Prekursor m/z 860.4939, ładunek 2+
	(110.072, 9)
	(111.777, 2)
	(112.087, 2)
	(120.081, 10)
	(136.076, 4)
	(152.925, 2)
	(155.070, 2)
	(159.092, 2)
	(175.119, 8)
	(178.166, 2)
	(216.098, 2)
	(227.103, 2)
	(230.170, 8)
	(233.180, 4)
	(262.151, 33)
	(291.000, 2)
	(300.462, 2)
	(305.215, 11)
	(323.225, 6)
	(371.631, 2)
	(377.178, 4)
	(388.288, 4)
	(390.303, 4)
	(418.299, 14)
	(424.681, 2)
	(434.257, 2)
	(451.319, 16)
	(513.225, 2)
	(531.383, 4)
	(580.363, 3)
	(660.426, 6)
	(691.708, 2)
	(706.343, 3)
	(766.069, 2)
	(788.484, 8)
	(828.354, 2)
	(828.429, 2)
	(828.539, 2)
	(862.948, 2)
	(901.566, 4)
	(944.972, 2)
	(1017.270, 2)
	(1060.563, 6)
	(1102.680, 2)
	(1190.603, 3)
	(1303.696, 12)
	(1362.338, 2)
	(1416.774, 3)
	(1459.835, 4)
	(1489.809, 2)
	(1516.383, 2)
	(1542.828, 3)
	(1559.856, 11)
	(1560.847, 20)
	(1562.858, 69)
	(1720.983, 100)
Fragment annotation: y1 +R = 175.12, y2 +S = 262.15, y3 +D = 377.18, y6 +SLE = 706.34, y9 +QIL = 1060.56, b1 +(tmtpro)-L = 418.30, b2 +L = 531.38, b3 +E = 660.43, b4 +Q = 788.48, b5 +I = 901.57, a1 = 390.30, R-NH3 immonium = 112.09, tag ion = 305.22
Suggested sequence: (tmtpro)-LLEQILSLEDSR (confidence 99%)
Formula: C69[13C]7H131N17[15N]2O25 | Theoretical neutral mass: 1718.9739 Da | Intensity explained: 24% | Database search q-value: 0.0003 | From protein: TBC1 domain family member 7 (LOC103066269, A0A9F2QVV8) | Organism: Python bivittatus | Observed mass: 1718.973 Da | Stretches of unproven order: S7-E9

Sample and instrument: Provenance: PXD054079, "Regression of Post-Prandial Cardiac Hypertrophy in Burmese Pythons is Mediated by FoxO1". Sample organism: Python bivittatus. Sample details: material: heart ventricle tissue; mixed: pooled feeding timepoints (TMT multiplex). Peptides were generated by digestion with trypsin. Data acquired on Q Exactive HF-X. Charge deconvolution was applied to those fragments whose charge was readable.